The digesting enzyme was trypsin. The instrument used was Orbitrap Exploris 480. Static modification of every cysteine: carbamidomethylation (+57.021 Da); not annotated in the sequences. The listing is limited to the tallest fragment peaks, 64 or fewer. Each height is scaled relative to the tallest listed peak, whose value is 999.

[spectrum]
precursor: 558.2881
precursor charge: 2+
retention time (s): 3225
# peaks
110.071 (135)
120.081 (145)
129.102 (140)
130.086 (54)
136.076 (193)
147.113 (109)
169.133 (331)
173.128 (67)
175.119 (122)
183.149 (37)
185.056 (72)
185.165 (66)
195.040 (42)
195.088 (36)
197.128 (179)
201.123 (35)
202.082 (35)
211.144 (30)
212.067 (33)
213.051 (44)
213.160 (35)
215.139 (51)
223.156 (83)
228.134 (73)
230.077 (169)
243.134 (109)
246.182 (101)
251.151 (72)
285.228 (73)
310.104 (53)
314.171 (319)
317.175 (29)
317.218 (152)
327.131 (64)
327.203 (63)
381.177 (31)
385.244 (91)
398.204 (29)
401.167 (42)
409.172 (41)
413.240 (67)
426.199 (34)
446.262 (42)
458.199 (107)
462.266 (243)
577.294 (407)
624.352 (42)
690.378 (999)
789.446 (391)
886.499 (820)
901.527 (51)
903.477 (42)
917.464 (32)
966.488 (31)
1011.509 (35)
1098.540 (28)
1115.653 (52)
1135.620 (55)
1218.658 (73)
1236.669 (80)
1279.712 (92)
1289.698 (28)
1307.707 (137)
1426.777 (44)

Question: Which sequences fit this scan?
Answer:
1. DNPVIDSVTR (confident)

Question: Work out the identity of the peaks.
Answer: 169.13 [PV-CO internal]; 173.13 [VT-CO internal]; 175.12 [y1]; 185.17 [VI-CO internal]; 197.13 [PV internal]; 201.12 [VT internal]; 202.08 [a2]; 212.07 [b2-H2O]; 213.05 [b2-NH3]; 213.16 [VI internal]; 230.08 [b2]; 310.10 [b3-NH3]; 327.13 [b3]; 398.20 [a4]; 409.17 [b4-NH3]; 426.20 [b4]; 462.27 [y4]; 577.29 [y5]; 690.38 [y6]; 789.45 [y7]; 886.50 [y8]

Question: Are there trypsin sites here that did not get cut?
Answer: It has none.

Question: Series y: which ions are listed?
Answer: y1, y4, y5, y6, y7 and y8.

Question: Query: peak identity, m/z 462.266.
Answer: The ion observed at m/z 462.266 is y4. It represents the last 4 residues (SVTR), charge 1+.